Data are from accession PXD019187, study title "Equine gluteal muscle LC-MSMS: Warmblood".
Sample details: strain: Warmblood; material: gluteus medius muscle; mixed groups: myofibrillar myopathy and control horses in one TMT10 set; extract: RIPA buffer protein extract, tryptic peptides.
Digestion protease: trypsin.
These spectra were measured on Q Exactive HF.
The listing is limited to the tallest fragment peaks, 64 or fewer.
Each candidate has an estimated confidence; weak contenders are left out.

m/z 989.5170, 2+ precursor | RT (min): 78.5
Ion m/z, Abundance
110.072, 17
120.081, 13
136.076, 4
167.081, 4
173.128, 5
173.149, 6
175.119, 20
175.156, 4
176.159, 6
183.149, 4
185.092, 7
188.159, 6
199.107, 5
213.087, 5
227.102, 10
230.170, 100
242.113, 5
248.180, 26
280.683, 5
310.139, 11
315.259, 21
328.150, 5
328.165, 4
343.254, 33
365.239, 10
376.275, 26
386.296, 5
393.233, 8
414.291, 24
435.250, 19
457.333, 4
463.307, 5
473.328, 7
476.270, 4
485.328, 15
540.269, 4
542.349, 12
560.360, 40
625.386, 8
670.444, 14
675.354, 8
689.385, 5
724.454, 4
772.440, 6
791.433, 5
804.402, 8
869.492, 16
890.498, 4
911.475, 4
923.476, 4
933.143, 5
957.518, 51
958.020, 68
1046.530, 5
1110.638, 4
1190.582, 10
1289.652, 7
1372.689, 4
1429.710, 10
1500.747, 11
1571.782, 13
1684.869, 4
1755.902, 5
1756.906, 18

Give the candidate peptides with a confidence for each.
(+229.16)-LAAGM(+15.99)VGSLEEQMAGLR
Probability: 0.99
Other possibilities: none in contention

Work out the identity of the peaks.
ion	m/z
y1	175.119
cleaved tag	230.170
a1	315.259
b1	343.254
a2	386.296
b2	414.291
a3	457.333
b3	485.328
b4	542.349
b5-CH4SO	625.386
y6	675.354
b5	689.385
b6-CH4SO	724.454
y7	804.402
p-CH4SO²⁺	957.518
p-CH4SO²⁺ 13C	958.020
y9	1046.530
b10-CH4SO	1110.638
y11	1190.582
y12	1289.652
y13-CH4SO	1372.689
y14-CH4SO	1429.710
y15-CH4SO	1500.747
y16-CH4SO	1571.782

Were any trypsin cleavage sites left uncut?
No site was missed.

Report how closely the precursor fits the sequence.
The calculated m/z equals 989.5186; accordingly, the error equals -1.6 ppm.

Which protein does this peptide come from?
Actinin alpha 3 (ACTN3, E7D103), residues 671 to 687.

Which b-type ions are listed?
b1, b2, b3, b4 and b5.